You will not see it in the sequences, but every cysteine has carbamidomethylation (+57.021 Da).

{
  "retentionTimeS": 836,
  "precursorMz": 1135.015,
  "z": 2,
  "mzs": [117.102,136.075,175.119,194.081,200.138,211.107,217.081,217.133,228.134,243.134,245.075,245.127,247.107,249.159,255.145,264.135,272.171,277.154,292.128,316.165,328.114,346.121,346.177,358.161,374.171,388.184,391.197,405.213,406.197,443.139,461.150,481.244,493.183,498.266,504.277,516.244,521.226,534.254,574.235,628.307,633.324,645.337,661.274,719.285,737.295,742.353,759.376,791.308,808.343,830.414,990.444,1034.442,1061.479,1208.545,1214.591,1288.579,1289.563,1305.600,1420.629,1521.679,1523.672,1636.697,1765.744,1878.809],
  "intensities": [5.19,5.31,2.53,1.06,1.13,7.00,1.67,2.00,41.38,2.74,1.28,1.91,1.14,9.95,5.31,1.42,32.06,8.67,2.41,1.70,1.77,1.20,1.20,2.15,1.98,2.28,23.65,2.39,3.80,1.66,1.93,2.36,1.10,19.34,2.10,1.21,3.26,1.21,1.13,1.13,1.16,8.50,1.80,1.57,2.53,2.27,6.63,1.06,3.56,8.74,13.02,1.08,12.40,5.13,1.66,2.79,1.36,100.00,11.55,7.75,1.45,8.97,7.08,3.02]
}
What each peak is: 136.075 is imm. Y, 175.119 is y1+, 200.138 is a2+, 211.107 is b2-NH3+, 217.081 is internal DT, 217.133 is internal PF-CO, 228.134 is b2+, 243.134 is internal LE, 245.075 is internal ED, 245.127 is internal PF, 249.159 is internal YL-CO, 255.145 is y2-NH3+, 264.135 is internal QY-CO, 272.171 is y2+, 277.154 is internal YL, 292.128 is internal QY, 316.165 is internal PFA, 328.114 is internal EDT-H2O, 346.121 is internal EDT, 358.161 is internal LED, 374.171 is b3-NH3+, 388.184 is internal YLE-H2O, 391.197 is b3+, 405.213 is internal QYL, 406.197 is internal YLE, 461.150 is internal EDTD, 481.244 is y4-NH3+, 493.183 is internal CANF, 498.266 is y4+, 504.277 is b4+, 521.226 is internal YLED, 534.254 is internal QYLE, 628.307 is y5-NH3+, 633.324 is b5+, 645.337 is y5+, 661.274 is internal PFACAN, 742.353 is y6-NH3+, 759.376 is y6+, 830.414 is y7+, 990.444 is y8+, 1061.479 is b9+, 1208.545 is b10+, 1288.579 is y11-NH3+, 1305.600 is y11+, 1420.629 is y12+, 1521.679 is y13+, 1636.697 is y14+, 1765.744 is y15+
Candidates:
1. VQYLEDTDPFACANFPEPR 99%
Mods: only the fixed ones | Chemical formula: C101H145N25O33S | Monoisotopic mass: 2268.0157 Da | Bonds covered: 16 of 18

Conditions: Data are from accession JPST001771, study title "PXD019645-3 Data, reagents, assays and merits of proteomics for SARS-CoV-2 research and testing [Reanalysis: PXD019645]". Conditions of this sample: material: cells. Proteolytic enzyme: trypsin. The spectra were recorded on Orbitrap Fusion Lumos.